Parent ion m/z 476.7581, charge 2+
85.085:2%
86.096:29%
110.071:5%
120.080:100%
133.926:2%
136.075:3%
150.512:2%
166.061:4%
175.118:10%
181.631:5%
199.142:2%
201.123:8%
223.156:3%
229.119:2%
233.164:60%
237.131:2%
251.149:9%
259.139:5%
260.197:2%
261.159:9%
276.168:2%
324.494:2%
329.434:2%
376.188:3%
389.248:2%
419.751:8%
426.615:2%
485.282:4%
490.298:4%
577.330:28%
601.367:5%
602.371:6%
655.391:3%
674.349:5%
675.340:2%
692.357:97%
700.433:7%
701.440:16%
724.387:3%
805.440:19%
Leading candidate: FLDSTLTR (confidence 99%)
Modifications: none; Chemical formula: C42H69N11O14; Monoisotopic mass: 951.5025 Da; Share of listed intensity explained: 79%; Backbone bonds with an ion: 7 of 7; Stretches of unproven order: none
Peak labels: 86.096: immonium L/I; 120.080: immonium F; 175.118: y1; 201.123: internal-LD-CO; 229.119: internal-LD; 233.164: a2; 259.139: y2-NH3; 261.159: b2; 276.168: y2; 376.188: b3; 389.248: y3; 490.298: y4; 577.330: y5; 674.349: y6-H2O; 692.357: y6; 805.440: y7

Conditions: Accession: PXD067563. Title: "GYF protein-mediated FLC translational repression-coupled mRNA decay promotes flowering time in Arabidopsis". Derived from Arabidopsis thaliana. Sample conditions: material: seedlings; time: 1 week old; genotype: gyf-1 complemented with pGYF1-GYF1-GFP; treatment: GFP-Trap pull-down; extract: GFP-Trap immunoprecipitate, on-bead digest. Digestion was done with trypsin. Spectra were acquired by HCD fragmentation; the instrument was Orbitrap Eclipse.